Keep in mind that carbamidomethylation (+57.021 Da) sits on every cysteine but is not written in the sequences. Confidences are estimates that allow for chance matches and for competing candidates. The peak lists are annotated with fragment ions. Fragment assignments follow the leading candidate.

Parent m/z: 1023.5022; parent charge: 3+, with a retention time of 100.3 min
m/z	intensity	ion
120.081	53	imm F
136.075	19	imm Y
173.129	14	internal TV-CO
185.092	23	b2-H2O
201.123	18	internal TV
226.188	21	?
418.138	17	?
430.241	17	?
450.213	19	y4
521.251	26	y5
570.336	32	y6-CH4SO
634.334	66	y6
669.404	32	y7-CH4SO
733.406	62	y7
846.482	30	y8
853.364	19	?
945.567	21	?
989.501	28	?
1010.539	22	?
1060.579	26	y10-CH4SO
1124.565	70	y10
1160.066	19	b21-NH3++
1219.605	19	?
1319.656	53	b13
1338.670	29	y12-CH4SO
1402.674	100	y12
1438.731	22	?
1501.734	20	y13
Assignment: TTQPIHLGGGIEDFTVDYDYLVIAM(ox)GAR
Probability: 0.90
Molecular formula: C137H210N34O44S
Calculated monoisotopic mass: 3067.4961 Da
Matched intensity: 79%
Cleavages seen: 9 of 27
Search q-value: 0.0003
From protein: NADH:ubiquinone reductase (non-electrogenic) (A0A3Q7HCS1)
Residues: 661-688
Species: Solanum lycopersicum
Neutral mass: 3067.485 Da
Residues whose order the peaks leave open: T1-D13, F14-T15, D17-Y18, D19-Y20, M25-R28

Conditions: The origin of the sample is Solanum lycopersicum. Experimental condition: strain: Micro-Tom; material: stamens from 10 mm floral buds. Protease: trypsin. Instrument: Q Exactive.